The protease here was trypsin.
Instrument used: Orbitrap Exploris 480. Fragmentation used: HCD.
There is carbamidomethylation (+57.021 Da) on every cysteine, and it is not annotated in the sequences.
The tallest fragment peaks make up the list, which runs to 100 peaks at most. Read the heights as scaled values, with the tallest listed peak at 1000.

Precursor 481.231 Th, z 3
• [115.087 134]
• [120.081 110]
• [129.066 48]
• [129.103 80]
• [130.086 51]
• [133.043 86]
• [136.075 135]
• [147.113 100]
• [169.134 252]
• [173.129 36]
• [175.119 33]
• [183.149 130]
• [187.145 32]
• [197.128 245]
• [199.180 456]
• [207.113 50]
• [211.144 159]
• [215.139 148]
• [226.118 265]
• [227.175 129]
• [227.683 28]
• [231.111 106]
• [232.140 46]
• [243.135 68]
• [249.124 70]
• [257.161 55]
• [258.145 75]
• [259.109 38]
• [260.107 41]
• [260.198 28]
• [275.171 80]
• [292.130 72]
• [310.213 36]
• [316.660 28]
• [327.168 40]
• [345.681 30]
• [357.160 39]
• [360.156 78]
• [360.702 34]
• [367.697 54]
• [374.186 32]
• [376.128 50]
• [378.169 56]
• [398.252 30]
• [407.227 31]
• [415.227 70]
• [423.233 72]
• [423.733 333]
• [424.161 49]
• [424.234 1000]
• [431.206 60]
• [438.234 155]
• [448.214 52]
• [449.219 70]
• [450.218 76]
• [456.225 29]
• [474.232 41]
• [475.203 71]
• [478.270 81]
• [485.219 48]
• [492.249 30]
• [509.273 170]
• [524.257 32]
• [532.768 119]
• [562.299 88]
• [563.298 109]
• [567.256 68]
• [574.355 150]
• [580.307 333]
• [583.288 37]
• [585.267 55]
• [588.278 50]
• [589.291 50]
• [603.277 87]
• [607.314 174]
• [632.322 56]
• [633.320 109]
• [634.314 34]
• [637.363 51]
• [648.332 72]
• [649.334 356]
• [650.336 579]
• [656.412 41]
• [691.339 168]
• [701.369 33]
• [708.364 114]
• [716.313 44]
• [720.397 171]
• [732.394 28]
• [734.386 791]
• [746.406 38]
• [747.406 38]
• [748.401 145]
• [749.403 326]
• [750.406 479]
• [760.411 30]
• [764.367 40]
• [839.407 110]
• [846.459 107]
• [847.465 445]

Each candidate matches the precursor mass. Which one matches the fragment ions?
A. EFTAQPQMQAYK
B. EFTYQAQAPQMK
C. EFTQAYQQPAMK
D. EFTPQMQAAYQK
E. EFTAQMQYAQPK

Option D: EFTPQMQAAYQK. A count of matched b and y ions gives 5 for A, 4 for B, 4 for C, 11 for D and 6 for E.

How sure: 0.99
Peak annotations: 120.081 (imm F), 129.103 (y1-18), 130.086 (y1-17), 136.075 (imm Y), 147.113 (y1), 249.124 (a2), 257.161 (y2-18), 258.145 (y2-17), 259.109 (b2-18), 275.171 (y2), 360.156 (b3-18), 378.169 (b3), 438.234 (y3), 492.249 (y4-17), 509.273 (y4), 524.257 (y9-17^2), 532.768 (y9^2), 580.307 (y5), 583.288 (y10^2), 585.267 (b5-18), 603.277 (b5), 691.339 (y6-17), 708.364 (y6), 716.313 (b6-18), 839.407 (y7)